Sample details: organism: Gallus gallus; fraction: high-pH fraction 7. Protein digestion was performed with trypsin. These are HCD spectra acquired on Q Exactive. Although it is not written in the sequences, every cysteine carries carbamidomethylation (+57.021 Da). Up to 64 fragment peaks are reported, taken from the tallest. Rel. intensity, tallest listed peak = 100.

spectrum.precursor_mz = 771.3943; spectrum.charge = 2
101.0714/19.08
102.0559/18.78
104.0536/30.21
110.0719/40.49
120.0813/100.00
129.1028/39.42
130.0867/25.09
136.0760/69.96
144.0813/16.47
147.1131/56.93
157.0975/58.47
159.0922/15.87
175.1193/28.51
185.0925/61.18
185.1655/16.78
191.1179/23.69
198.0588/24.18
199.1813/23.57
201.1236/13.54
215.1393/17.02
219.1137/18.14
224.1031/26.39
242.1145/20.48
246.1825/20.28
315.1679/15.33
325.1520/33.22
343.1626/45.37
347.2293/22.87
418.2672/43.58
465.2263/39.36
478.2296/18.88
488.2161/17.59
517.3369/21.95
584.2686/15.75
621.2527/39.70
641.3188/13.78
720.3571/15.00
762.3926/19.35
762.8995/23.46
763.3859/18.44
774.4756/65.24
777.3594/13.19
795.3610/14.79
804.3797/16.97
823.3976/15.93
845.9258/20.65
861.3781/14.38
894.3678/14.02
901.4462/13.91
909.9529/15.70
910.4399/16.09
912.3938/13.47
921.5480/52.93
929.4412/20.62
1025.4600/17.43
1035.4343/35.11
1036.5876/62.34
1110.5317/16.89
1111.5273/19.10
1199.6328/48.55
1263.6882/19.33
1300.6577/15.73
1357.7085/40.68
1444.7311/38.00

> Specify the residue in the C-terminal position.
Lysine, symbol K.

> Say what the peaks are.
imm(F) 120.0813; y1-H2O 129.1028; y1-NH3 130.0867; imm(Y) 136.0760; y1 147.1131; a2 157.0975; b2 185.0925; internal SL 201.1236; b3-H2O 224.1031; b3 242.1145; y2 246.1825; a4 315.1679; b4-H2O 325.1520; b4 343.1626; y3 347.2293; y4 418.2672; b5-H2O 488.2161; y5 517.3369; b6 621.2527; parent-H2O++ 762.3926; parent-H2O++ isotope 762.8995; y8 774.4756; b9-H2O 894.3678; y9 921.5480; b10 1025.4600; y11 1199.6328; y13 1357.7085; y14 1444.7311

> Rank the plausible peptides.
PSGTYDFGSLVATVK
Certainty: 99%

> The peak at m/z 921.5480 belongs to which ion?
The ion at m/z 921.5480 is y9, corresponding to the last 9 residues (FGSLVATVK), charge 1+.

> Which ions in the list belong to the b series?
b2, b3, b4, b6 and b10.

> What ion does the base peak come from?
m/z 120.0813 = imm(F); the immonium ion of phenylalanine.